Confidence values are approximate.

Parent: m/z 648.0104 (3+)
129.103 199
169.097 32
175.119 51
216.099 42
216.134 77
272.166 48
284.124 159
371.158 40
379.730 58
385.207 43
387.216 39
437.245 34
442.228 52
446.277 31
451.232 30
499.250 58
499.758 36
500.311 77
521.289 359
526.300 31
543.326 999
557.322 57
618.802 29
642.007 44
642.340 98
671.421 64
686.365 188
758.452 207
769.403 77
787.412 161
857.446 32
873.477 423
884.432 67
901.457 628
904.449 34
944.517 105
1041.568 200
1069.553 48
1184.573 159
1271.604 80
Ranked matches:
* RVMLGETNPADSKPGTIR: high
Modifications: none
Molecular formula: C81H140N26O27S
Calculated mass: 1941.0102 Da
Explained intensity: 93%
Peak identities:
y1	175.119
y4	446.277
y5	543.326
y5++	272.166
y6	671.421
y7	758.452
y7++	379.730
y8	873.477
y8++	437.245
y9	944.517
y10	1041.568
y10++	521.289
b3	387.216
b5	557.322
b6	686.365
b7	787.412
b8	901.457
b8++	451.232
b9++	499.758
b10	1069.553
b11	1184.573
b12	1271.604
y5-NH3	526.300
b7-H2O	769.403
b7-H2O++	385.207
b8-NH3	884.432
b8-H2O++	442.228
precursor-H2O+++	642.007
precursor-NH3+++	642.340
PA internal	169.097
TN internal	216.099
SK internal	216.134
PAD internal	284.124
PADS internal	371.158
PADSK internal	499.250

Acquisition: The sample derives from Homo sapiens. The experiment used HCD for fragmentation.